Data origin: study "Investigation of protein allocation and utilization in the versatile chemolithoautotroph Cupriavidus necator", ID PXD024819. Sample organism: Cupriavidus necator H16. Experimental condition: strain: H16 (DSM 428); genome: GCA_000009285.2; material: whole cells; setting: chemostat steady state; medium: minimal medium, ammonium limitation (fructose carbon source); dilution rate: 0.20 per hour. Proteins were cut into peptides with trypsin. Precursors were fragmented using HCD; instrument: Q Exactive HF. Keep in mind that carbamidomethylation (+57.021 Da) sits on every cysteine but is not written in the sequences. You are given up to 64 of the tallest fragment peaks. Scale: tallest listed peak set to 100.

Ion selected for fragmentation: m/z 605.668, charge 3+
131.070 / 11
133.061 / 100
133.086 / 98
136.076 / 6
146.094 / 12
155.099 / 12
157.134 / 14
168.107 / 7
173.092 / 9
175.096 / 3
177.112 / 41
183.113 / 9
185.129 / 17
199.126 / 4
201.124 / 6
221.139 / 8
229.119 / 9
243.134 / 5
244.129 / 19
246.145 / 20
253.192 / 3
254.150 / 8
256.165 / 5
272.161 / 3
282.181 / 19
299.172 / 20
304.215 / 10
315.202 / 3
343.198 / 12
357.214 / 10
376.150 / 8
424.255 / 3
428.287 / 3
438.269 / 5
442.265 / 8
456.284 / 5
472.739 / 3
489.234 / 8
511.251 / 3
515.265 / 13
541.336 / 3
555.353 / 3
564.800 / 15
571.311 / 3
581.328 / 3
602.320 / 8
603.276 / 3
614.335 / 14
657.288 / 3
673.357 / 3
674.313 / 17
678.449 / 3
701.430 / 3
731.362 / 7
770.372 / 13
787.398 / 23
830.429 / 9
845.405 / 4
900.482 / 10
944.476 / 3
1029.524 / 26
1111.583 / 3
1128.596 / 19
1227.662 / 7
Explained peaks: y1 +N at 133.061, y2 +L at 246.145, b2 +LA at 185.129, b3 +N at 299.172, b5 +PD at 511.251, b6 +Y at 674.313, b7 +L at 787.398, b8 +I at 900.482, b9 +E at 1029.524, b10 +V at 1128.596, b11 +V at 1227.662, y2-NH3 at 229.119, y6-NH3 at 571.311, b6-NH3 at 657.288, b7-NH3 at 770.372, a2 at 157.134, int(TA) at 173.092, int(VT-H2O) at 183.113, int(VT) at 201.124, int(IE) at 243.134, int(TAA) at 244.129, int(VTA-H2O) at 254.150, int(AAL) at 256.165, int(VTA) at 272.161, int(VTAA) at 343.198, int(TAAL) at 357.214, int(PDY) at 376.150, int(PDYL) at 489.234, int(PDYLI) at 602.320, int(PDYLIE) at 731.362, imm Y at 136.076
Candidate sequences:
1. LANPDYLIEVVVTAALN: 0.99
Share of listed intensity explained: 56%